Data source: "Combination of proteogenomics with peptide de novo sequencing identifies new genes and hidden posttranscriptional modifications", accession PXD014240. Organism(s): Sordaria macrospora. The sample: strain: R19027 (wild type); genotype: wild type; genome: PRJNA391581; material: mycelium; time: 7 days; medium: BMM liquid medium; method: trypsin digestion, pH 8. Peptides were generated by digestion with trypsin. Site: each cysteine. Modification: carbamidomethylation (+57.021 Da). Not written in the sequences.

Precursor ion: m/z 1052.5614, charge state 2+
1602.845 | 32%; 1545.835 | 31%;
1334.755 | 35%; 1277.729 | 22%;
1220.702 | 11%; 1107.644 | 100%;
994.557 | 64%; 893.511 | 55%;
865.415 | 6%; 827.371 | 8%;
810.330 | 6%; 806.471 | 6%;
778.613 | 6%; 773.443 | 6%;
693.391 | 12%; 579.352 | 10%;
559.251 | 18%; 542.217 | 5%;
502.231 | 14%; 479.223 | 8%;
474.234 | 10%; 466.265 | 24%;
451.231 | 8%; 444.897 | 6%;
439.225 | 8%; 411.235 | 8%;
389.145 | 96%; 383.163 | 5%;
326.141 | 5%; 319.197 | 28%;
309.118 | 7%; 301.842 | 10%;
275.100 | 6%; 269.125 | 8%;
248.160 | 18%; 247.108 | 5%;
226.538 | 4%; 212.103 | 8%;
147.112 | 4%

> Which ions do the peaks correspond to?
147.11 y1
248.16 y2
319.20 y3
466.27 y4
579.35 y5
693.39 y6
806.47 y7
893.51 y8
994.56 y9
1107.64 y10
1220.70 y11
1277.73 y12
1334.76 y13
1545.84 y15
773.44 y15^2
275.10 b2
389.15 b3
502.23 b4
559.25 b5
827.37 b8
542.22 b5-NH3
810.33 b8-NH3
247.11 a2
474.23 a4
212.10 PN internal
269.13 GPN internal

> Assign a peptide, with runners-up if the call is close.
(pyro)-QYNLGPNGGILTSLNLFATK
Estimated probability: 0.99
Runners-up: -

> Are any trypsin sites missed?
Missed cleavages: none.

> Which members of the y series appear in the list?
y1, y2, y3, y4, y5, y6, y7, y8, y9, y10, y11, y12, y13 and y15.

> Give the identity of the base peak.
The peak at m/z 1107.644 belongs to y10, i.e. the last 10 residues (LTSLNLFATK), charge 1+.

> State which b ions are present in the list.
b2, b3, b4, b5 and b8.